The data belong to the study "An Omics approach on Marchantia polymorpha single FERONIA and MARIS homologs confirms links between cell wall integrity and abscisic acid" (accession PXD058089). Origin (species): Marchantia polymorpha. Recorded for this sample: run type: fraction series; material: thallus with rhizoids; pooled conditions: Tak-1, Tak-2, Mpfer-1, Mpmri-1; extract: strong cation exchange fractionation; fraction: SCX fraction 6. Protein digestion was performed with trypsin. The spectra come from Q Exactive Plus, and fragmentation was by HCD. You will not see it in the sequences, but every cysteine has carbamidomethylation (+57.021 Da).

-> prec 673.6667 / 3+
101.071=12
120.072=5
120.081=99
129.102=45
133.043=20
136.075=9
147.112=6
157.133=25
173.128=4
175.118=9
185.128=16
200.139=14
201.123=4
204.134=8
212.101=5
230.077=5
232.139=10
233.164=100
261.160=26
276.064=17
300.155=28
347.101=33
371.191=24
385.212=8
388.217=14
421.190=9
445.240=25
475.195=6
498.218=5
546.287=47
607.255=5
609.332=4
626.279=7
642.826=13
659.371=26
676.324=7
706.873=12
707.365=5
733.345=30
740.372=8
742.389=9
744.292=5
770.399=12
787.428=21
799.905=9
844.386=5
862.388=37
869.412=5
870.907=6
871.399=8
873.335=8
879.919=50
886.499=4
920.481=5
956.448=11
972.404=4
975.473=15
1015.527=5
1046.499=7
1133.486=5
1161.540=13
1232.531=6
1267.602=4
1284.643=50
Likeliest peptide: FLCDAKPGDEVQITGPSGK (confidence 99%)
Error: +0.2 ppm
Share of listed intensity explained: 71%
Backbone bonds with an ion: 13 of 18
Specificity: one end was not made by the enzyme
Assigned peaks: 233.164 is a2, 120.081 is F immonium, 1284.643 is y13, 879.919 is y17++, 546.287 is y6, 129.102 is y1-H2O, 347.101 is CDA internal, 659.371 is y7, 261.160 is b2, 445.240 is y5, 371.191 is y4-NH3, 787.428 is y8, 133.043 is C(cam) immonium, 276.064 is CD internal, 388.217 is y4, 200.139 is AK internal, 642.826 is y13++, 770.399 is y8-NH3, 706.873 is y14++, 101.071 is Q immonium, 799.905 is y16++, 742.389 is y15++, 421.190 is b3, 385.212 is y8-H2O++, 204.134 is y2, 626.279 is PGDEVQ internal, 475.195 is CDAK internal, 870.907 is y17-H2O++, 147.112 is y1, 1133.486 is b10, 498.218 is PGDEV internal, 607.255 is b5, 886.499 is y9, 1267.602 is y13-NH3